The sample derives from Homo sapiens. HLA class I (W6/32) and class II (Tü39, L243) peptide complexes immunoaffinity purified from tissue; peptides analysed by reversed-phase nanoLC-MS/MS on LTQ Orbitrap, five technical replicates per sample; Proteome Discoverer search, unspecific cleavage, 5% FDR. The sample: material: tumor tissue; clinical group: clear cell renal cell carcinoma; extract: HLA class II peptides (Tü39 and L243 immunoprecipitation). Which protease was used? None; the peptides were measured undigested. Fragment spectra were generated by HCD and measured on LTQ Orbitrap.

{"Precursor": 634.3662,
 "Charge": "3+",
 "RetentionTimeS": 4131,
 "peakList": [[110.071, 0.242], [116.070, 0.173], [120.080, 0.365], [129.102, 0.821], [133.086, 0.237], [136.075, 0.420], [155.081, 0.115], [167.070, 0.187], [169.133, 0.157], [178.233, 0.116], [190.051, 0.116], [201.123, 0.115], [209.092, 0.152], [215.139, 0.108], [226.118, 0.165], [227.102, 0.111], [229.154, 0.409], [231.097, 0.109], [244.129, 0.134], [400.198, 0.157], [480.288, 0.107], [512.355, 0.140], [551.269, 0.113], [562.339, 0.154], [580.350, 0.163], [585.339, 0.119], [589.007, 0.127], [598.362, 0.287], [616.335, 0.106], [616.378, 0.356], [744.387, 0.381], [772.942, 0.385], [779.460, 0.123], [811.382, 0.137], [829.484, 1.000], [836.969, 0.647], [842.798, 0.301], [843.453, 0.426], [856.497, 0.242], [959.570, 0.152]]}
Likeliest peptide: DKLVRLYAVVTREEPI
Match confidence: 90%
Competing matches: n/a
PTMs: none; Chemical formula: C86H145N23O25; Theoretical neutral mass: 1900.0782 Da; Error: -0.7 ppm; Matched intensity: 45%; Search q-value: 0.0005; Protein match: Tyrosine-protein kinase Lyn (LYN, P07948); Organism: Homo sapiens; Stretches of unproven order: D1-K2, V4-A8, T11-E14, P15-I16
Fragment matches:
829.484  y14^2
836.969  b14^2
843.453  y7
136.075  immonium Y
229.154  y2
772.942  y13^2
744.387  y6
226.118  b2-H2O
959.570  b8
244.129  b2
201.123  int VT
227.102  b2-NH3
480.288  b8^2